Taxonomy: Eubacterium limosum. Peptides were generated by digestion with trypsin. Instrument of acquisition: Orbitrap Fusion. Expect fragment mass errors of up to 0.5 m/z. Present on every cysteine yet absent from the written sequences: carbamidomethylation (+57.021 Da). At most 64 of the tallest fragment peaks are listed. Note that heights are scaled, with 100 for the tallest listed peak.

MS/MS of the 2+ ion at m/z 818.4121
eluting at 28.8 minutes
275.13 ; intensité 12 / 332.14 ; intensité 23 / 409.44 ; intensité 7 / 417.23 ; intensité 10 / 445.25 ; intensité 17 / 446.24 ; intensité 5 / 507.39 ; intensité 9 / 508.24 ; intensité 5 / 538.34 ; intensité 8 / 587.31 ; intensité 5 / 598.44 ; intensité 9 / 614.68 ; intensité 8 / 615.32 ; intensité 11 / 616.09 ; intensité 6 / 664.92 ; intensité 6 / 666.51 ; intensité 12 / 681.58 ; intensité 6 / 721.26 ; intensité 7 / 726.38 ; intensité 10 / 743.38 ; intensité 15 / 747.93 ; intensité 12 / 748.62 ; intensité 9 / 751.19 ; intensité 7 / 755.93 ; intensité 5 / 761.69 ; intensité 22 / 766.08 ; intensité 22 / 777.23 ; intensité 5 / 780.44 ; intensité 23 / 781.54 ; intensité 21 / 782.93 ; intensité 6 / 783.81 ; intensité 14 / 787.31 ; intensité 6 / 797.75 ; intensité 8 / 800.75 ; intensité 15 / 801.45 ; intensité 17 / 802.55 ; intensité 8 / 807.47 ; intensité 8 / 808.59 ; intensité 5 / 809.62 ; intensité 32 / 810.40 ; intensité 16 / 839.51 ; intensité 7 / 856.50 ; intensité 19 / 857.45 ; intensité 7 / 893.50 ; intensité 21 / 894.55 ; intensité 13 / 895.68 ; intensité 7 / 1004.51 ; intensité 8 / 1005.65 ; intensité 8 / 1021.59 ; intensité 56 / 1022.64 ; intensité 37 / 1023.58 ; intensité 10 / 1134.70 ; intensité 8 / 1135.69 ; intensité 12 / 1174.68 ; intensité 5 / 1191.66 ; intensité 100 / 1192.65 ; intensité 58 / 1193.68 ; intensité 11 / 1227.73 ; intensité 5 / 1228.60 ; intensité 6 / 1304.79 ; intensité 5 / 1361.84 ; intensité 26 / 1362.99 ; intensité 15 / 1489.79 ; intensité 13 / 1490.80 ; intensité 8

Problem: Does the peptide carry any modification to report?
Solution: No modifications to list.

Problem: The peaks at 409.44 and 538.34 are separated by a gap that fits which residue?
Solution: Gap: 128.90 | Match: glutamate (E) | Residue mass: 129.04

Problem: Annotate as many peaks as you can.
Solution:
409.44	y3
538.34	y4
666.51	y5
780.44	y6
893.50	y7
1021.59	y8
1134.70	y9
1191.66	y10
1304.79	y11
1361.84	y12
681.58	y12(2+)
761.69	y13(2+)
275.13	b2
332.14	b3
445.25	b4
615.32	b6
743.38	b7
856.50	b8
1227.73	b11
1489.79	b13
1004.51	y8-NH3
1174.68	y10-NH3
598.44	b6-NH3
726.38	b7-NH3
839.51	b8-NH3
417.23	a4
587.31	a6
809.62	prec-H2O(2+)
446.24	b4 M+1
857.45	b8 M+1
894.55	y7 M+1
1022.64	y8 M+1
1192.65	y10 M+1
1362.99	y12 M+1
1490.80	b13 M+1

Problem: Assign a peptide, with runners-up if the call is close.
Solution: NCGIGIQINQEYVK
Chance of being right: 99%
Close rivals: none

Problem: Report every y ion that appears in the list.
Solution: y3, y4, y5, y6, y7, y8, y9, y10, y11, y12 and y13.

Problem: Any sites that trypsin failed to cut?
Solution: Missed sites: 0.

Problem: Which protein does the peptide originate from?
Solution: Bh protein (B2M23_06005, A0AAC9QSU2), residues 38 to 51.